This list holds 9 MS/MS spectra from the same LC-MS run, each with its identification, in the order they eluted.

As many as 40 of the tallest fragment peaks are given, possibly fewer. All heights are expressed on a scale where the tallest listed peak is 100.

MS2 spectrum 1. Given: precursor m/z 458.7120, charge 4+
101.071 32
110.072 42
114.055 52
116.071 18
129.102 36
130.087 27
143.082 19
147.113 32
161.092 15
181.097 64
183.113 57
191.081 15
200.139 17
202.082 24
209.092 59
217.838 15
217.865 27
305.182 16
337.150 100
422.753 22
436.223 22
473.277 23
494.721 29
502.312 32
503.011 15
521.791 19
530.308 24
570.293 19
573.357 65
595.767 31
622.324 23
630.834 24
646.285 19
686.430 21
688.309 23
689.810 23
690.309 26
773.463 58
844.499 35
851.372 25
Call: EPQVSTTTHYN(+0.98)HMGTK
Probability: 95%
Runners-up: none in contention
Annotation: 101.07 = immonium Q; 110.07 = immonium H; 116.07 = y2-NH3^2; 129.10 = y1-H2O; 130.09 = y1-NH3; 147.11 = y1; 209.09 = b2-H2O; 305.18 = y3; 337.15 = b3-H2O; 436.22 = y4; 494.72 = y8^2; 595.77 = y10^2; 646.29 = y11^2; 688.31 = y6; 689.81 = y12^2; 690.31 = y12^2 iso1; 851.37 = y7

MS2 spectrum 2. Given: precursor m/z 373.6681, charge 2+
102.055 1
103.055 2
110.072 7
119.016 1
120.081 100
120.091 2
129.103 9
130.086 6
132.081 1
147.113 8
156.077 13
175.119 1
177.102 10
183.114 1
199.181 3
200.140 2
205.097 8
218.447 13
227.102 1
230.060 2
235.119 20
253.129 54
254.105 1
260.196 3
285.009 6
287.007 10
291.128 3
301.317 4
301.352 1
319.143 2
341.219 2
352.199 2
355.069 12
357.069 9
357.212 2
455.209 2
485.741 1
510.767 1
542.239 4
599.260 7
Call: FGSCVPH
Probability: 99%
Runners-up: none in contention
Annotation: 110.07 = immonium H; 120.08 = immonium F; 156.08 = y1; 177.10 = a2; 205.10 = b2; 235.12 = y2-H2O; 253.13 = y2; 291.13 = y6-H2O^2; 352.20 = y3; 455.21 = y4; 542.24 = y5; 599.26 = y6

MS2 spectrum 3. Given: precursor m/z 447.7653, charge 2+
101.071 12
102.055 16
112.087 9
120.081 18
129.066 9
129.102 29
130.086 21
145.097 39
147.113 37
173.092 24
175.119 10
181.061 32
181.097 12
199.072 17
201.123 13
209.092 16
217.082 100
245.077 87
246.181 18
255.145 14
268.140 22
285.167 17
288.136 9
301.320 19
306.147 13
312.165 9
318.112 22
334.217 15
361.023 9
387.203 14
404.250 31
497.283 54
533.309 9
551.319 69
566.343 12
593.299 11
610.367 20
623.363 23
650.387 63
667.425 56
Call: AGRLPAGPR
Probability: 99%
Runners-up: none in contention
Annotation: 101.07 = a2; 112.09 = immonium R-NH3; 129.07 = b2; 175.12 = y1; 255.15 = y2-NH3; 268.14 = b3-NH3; 285.17 = b3; 312.17 = y3-NH3; 497.28 = y5; 566.34 = b6; 610.37 = y6; 623.36 = b7

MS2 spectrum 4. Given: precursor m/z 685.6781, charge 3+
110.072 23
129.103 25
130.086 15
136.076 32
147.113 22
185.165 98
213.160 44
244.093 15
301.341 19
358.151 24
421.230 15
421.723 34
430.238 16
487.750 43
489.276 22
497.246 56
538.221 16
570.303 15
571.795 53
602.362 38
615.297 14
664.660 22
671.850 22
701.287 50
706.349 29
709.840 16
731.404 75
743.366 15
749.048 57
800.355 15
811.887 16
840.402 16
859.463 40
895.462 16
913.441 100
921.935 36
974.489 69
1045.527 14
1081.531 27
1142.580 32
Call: IVYGHLDDPAN(+0.98)QEIERGK
Probability: 99%
Runners-up: none in contention
Annotation: 110.07 = immonium H; 129.10 = y1-H2O; 130.09 = y1-NH3; 136.08 = immonium Y; 147.11 = y1; 185.17 = a2; 213.16 = b2; 244.09 = internal N(+0.98)Q; 358.15 = internal YGH; 421.23 = y7-H2O^2; 421.72 = y7-NH3^2; 430.24 = y7^2; 487.75 = y8^2; 489.28 = y4; 570.30 = b5; 571.80 = y10^2; 602.36 = y5; 731.40 = y6; 743.37 = y13^2; 811.89 = y14^2; 840.40 = y15^2; 859.46 = y7; 913.44 = b8; 921.94 = y16^2; 974.49 = y8; 1045.53 = y9; 1081.53 = b10; 1142.58 = y10

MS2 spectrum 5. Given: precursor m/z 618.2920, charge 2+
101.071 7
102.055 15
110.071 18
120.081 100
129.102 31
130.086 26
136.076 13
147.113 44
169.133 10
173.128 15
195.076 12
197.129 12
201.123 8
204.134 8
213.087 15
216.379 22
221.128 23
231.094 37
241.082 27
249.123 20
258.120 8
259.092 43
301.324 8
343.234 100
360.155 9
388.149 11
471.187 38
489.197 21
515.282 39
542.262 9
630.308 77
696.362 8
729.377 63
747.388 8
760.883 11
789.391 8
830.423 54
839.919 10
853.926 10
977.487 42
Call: EEFTVN(+0.98)GDPVK
Probability: 99%
Runners-up: none in contention
Annotation: 102.06 = a1; 120.08 = immonium F; 129.10 = y1-H2O; 130.09 = y1-NH3; 147.11 = y1; 169.13 = internal PV-CO; 173.13 = internal TV-CO; 197.13 = internal PV; 201.12 = internal TV; 213.09 = internal DP; 221.13 = internal FT-CO; 231.09 = a2; 241.08 = b2-H2O; 249.12 = internal FT; 259.09 = b2; 343.23 = y3; 388.15 = b3-H2O; 489.20 = b4-H2O; 515.28 = y5; 630.31 = y6; 729.38 = y7; 830.42 = y8; 977.49 = y9

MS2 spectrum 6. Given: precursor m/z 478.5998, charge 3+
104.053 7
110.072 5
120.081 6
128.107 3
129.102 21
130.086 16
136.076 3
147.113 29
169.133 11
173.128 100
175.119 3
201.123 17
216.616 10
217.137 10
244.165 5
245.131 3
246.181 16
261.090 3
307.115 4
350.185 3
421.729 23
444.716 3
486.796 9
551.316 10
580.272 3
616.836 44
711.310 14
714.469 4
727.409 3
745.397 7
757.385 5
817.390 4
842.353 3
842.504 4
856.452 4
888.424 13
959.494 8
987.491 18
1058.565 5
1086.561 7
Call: SLMELRGTEAVVK selected as M+1
Probability: 99%
Runners-up: none in contention
Annotation: 104.05 = immonium M; 129.10 = y1-H2O; 130.09 = y1-NH3; 147.11 = y1; 173.13 = y3^2; 201.12 = b2; 217.14 = internal LM-CO; 245.13 = internal LM; 246.18 = y2; 261.09 = internal ME; 486.80 = y9^2; 551.32 = y10^2; 616.84 = y11^2

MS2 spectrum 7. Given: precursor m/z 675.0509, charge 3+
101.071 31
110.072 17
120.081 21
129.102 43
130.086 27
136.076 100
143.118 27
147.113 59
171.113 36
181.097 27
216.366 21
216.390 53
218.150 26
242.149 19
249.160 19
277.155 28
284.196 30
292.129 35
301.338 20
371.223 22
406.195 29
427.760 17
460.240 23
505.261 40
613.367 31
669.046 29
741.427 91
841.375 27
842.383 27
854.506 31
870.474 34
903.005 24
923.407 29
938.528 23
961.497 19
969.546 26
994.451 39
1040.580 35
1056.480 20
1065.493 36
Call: RLTLEQLQAVEARAPQAK selected as M+1
Probability: 90%
Runners-up: none in contention
Annotation: 101.07 = immonium Q; 129.10 = y1-H2O; 130.09 = y1-NH3; 147.11 = y1; 218.15 = y2; 371.22 = b6^2; 427.76 = b7^2; 613.37 = b5; 669.05 = prec-NH3^3; 741.43 = b6; 854.51 = b7; 870.47 = y8; 903.01 = b16^2; 938.53 = b17^2; 969.55 = y9; 1040.58 = y10

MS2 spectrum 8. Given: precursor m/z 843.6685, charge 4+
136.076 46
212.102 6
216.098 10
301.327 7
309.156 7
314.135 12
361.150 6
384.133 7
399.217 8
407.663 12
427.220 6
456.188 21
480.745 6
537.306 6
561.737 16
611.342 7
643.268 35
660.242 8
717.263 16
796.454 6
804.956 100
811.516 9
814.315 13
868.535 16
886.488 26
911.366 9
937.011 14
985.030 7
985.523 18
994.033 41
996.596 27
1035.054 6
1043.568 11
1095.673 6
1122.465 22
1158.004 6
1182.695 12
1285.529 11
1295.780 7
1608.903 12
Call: MDHFEGPPPNYVNTYPTDLSVGAGPAILRNK selected as M+1
Probability: 99%
Runners-up: none in contention
Annotation: 136.08 = immonium Y; 212.10 = internal PN; 216.10 = internal NT; 309.16 = internal PPN; 314.14 = internal PTD; 384.13 = b3; 407.66 = b7^2; 427.22 = internal PTDL; 456.19 = b8^2; 561.74 = b10^2; 643.27 = b11^2; 660.24 = b5; 717.26 = b6; 804.96 = y16^2; 811.52 = y7; 814.32 = b7; 868.54 = y8; 886.49 = y17^2; 911.37 = b8; 937.01 = y18^2; 985.03 = y19-H2O^2; 985.52 = y19-NH3^2; 994.03 = y19^2; 996.60 = y10; 1035.05 = y20-NH3^2; 1043.57 = y20^2; 1122.47 = b10; 1182.70 = y12; 1285.53 = b11; 1295.78 = y13; 1608.90 = y16

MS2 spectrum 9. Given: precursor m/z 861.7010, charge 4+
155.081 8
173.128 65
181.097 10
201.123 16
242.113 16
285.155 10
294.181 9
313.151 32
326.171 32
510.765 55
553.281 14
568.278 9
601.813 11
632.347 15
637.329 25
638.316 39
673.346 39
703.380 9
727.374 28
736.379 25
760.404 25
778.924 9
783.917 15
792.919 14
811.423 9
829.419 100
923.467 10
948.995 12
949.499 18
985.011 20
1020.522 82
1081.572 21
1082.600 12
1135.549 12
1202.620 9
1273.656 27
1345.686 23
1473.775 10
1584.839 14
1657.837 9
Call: SLPGSALELRYSQAPTLPSGAPLDPYGAGSGRAGK selected as M+2
Probability: 90%
Runners-up: none in contention
Annotation: 155.08 = internal PG; 173.13 = a2; 201.12 = b2; 242.11 = internal PGS; 313.15 = internal PGSA; 326.17 = internal PLD; 510.77 = y11^2; 553.28 = y18^3; 568.28 = y12^2; 632.35 = y7; 673.35 = y14^2; 703.38 = y8; 760.40 = y9; 829.42 = y18^2; 923.47 = y10; 1020.52 = y11; 1135.55 = y12; 1202.62 = b24-H2O^2; 1345.69 = y14; 1473.78 = b14; 1657.84 = y18

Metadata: The sample was obtained from Mus musculus. Experimental condition: strain: C57BL/10J; extract: SDS lysate, MED FASP LysC and trypsin digest. For digestion, trypsin was used. Fragmentation by HCD; spectra measured on Q Exactive HF.